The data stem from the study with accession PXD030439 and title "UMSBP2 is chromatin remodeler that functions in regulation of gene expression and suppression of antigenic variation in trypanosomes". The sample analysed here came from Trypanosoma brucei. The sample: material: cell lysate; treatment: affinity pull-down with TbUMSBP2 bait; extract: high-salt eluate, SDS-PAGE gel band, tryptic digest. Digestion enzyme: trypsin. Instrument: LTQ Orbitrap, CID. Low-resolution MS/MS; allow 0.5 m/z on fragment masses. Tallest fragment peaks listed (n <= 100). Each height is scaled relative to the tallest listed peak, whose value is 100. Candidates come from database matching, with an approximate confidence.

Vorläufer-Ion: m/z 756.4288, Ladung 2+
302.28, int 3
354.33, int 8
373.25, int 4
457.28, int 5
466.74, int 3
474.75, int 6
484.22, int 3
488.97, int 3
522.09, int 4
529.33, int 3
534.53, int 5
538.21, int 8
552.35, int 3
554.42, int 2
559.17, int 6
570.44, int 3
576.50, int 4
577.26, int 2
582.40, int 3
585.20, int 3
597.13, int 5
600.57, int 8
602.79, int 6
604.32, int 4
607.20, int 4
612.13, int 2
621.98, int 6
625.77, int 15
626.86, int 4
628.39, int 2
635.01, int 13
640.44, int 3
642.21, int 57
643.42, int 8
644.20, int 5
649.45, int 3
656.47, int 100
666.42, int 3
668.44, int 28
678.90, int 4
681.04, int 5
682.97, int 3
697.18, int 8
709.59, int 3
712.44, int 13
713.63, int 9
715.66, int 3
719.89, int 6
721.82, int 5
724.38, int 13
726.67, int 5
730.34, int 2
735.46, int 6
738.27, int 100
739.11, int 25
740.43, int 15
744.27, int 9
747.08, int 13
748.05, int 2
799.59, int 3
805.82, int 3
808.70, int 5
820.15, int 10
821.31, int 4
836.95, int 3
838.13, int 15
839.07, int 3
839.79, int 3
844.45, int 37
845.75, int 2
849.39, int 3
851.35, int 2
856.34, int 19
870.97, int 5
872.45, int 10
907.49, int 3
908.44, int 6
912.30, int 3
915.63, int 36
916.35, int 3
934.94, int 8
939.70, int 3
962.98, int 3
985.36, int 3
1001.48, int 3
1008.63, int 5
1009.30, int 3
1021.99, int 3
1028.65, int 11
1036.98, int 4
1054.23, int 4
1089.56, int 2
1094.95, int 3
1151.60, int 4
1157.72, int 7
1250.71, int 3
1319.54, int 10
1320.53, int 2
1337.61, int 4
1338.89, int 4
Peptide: LLQELASTPGEVVR
Probability: 99%
Share of listed intensity explained: 30% | From protein: Transaldolase (Tb08.26E13.220, Q57X22) | Protein positions: 261-274 | Order not shown by the fragments: L1-Q3, S7-T8, P9-E11, V12-R14
Annotation:
  373.25 y3
  640.44 a6
  656.47 y6
  668.44 b6
  740.43 y7-NH3
  844.45 y8
  856.34 b8
  915.63 y9
  1028.65 y10
  1157.72 y11